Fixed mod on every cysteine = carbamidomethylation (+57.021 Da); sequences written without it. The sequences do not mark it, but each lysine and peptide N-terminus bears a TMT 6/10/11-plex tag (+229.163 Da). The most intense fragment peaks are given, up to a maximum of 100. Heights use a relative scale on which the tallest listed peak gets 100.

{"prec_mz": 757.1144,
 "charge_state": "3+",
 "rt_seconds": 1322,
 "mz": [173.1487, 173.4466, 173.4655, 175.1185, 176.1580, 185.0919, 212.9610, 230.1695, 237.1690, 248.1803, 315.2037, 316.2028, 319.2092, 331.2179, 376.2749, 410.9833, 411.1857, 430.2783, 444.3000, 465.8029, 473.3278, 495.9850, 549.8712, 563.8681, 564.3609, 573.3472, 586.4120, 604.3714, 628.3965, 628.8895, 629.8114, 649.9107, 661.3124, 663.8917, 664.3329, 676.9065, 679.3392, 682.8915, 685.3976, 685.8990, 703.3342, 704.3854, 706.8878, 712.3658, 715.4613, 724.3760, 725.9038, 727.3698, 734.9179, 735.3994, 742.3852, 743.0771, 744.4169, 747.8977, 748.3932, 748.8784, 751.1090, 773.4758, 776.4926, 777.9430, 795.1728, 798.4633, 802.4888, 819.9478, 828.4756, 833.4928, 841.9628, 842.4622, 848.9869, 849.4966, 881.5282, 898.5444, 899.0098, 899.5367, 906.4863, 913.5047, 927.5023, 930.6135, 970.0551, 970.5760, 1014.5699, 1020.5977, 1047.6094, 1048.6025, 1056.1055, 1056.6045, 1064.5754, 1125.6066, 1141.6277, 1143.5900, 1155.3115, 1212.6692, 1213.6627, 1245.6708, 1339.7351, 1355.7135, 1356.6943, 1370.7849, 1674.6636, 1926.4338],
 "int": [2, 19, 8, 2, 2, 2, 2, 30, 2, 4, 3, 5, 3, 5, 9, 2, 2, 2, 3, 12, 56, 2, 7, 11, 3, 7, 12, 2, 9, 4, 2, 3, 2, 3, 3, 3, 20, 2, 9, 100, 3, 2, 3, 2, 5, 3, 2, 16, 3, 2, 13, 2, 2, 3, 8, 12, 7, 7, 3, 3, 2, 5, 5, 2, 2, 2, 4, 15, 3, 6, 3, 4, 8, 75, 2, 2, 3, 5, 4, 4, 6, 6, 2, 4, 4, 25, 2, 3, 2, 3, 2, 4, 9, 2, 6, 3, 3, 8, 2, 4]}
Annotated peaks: y1 at 376.2749, y2 at 473.3278, y2++ at 237.1690, y3 at 586.4120, y4 at 715.4613, y5 at 802.4888, y6 at 899.5367, y7 at 1014.5699, y8 at 1143.5900, y10 at 1339.7351, y11++ at 848.9869, y12++ at 913.5047, y13++ at 970.0551, b1 at 331.2179, b2 at 444.3000, b3 at 573.3472, b4 at 930.6135, b4++ at 465.8029, b6++ at 563.8681, b7++ at 628.3965, b8 at 1370.7849, b8++ at 685.8990, b10++ at 777.9430, b11++ at 842.4622, b12++ at 899.0098, y6-H2O at 881.5282, y8-H2O at 1125.6066, b8-H2O++ at 676.9065, b9-NH3++ at 725.9038, precursor-H2O+++ at 751.1090, internal PS at 185.0919, intact tag at 230.1695
Call: TIEKPVEDPSELPK
ID confidence: secure, 99%
PTMs: only the fixed ones
Chemical formula: C94[13C]12H176N19[15N]3O31
Calculated monoisotopic mass: 2268.3185 Da
Precursor mass error: +1.2 ppm
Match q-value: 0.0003
Neutral mass: 2268.321 Da

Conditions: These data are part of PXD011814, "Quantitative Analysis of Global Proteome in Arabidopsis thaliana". Origin (species): Arabidopsis thaliana. Recorded for this sample: material: seedling. Digested with trypsin. Spectra from Q Exactive, fragmentation method HCD.